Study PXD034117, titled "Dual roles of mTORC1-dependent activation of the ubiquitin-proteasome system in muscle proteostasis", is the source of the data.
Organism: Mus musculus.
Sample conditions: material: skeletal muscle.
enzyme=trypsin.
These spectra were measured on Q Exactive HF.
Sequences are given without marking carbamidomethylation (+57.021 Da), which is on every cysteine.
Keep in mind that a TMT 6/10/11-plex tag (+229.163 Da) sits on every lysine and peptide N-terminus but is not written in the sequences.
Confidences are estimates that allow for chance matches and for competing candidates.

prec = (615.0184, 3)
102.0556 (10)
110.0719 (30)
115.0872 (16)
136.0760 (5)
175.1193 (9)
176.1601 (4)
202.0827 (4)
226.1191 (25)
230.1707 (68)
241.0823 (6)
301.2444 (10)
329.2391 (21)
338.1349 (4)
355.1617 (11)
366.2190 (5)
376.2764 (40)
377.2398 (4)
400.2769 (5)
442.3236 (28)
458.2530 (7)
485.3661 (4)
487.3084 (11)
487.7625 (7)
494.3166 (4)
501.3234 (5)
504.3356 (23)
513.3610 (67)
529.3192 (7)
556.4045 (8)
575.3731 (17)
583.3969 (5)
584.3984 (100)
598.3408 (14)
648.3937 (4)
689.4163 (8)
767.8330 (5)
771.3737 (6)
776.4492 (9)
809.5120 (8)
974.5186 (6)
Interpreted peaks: y1 at 376.2764 | y2 at 504.3356 | y3 at 575.3731 | y4 at 689.4163 | y5 at 776.4492 | b1 at 329.2391 | b2 at 442.3236 | b3 at 513.3610 | b4 at 584.3984 | b6 at 809.5120 | y2-NH3 at 487.3084 | a1 at 301.2444 | a3 at 485.3661 | a4 at 556.4045 | int(SN) at 202.0827 | int(PQ) at 226.1191 | int(PQE) at 355.1617 | E immonium at 102.0556 | intact tag at 230.1707
Best candidate: VLAAPQEESNAQK (0.99)
Calculated monoisotopic mass: 1842.0253 Da | Error: +4.4 ppm | Share of listed intensity explained: 75% | Bonds covered: 10 of 12 | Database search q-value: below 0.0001 | From protein: Lipid droplet-associated hydrolase (Ldah, Q8BVA5) | Stretches of unproven order: P5-Q6